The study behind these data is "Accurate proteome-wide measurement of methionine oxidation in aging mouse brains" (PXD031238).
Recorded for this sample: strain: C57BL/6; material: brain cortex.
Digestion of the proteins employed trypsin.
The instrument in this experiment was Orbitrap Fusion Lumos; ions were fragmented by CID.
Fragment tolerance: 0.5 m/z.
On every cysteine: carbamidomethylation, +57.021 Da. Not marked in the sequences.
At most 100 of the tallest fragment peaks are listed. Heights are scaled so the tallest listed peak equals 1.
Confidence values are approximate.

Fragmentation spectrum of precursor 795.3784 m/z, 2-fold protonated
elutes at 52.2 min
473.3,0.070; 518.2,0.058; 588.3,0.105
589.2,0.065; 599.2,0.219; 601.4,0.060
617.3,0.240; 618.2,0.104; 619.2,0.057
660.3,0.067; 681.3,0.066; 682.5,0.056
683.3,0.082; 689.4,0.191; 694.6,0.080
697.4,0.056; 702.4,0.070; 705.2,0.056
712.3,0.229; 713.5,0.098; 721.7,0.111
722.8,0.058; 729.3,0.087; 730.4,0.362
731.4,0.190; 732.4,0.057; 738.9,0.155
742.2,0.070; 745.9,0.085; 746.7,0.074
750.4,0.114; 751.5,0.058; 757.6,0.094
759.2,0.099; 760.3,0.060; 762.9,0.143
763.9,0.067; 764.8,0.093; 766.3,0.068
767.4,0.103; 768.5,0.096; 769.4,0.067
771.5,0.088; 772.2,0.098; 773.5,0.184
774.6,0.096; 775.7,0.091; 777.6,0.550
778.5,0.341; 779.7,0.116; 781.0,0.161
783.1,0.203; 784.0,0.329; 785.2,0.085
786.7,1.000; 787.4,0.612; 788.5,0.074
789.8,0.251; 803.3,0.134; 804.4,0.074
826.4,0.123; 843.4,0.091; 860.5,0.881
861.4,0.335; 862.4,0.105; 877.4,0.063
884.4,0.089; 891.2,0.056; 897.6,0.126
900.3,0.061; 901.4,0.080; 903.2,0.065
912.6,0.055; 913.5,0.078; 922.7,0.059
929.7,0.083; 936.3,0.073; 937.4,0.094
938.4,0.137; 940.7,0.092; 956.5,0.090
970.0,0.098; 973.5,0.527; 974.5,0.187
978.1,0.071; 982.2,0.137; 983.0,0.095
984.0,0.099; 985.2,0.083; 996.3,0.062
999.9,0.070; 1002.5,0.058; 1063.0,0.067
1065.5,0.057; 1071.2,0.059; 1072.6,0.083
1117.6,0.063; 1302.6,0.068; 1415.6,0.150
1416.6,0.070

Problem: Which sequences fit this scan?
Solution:
#1 SWDEVIGNTDNAIR (very strong)

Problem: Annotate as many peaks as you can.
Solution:
473.3	y4
588.3	y5
689.4	y6
803.3	y7
860.5	y8
973.5	y9
1072.6	y10
601.4	y11++
518.2	b4
617.3	b5
730.4	b6
787.4	b7
901.4	b8
1002.5	b9
1117.6	b10
1302.6	b12
1415.6	b13
843.4	y8-NH3
956.5	y9-NH3
599.2	b5-H2O
712.3	b6-H2O
884.4	b8-NH3
702.4	a6
786.7	precursor-H2O++
618.2	b5 isotope
731.4	b6 isotope
788.5	b7 isotope
804.4	y7 isotope
861.4	y8 isotope
974.5	y9 isotope
1416.6	b13 isotope

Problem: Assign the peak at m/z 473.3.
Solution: m/z 473.3 is assigned as y4, that is, the last 4 residues (NAIR), charge 1+.

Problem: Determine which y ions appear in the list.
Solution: y4, y5, y6, y7, y8, y9, y10 and y11.

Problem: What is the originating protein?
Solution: WD repeat domain 17 (Wdr17, E9Q271), residues 698 to 711.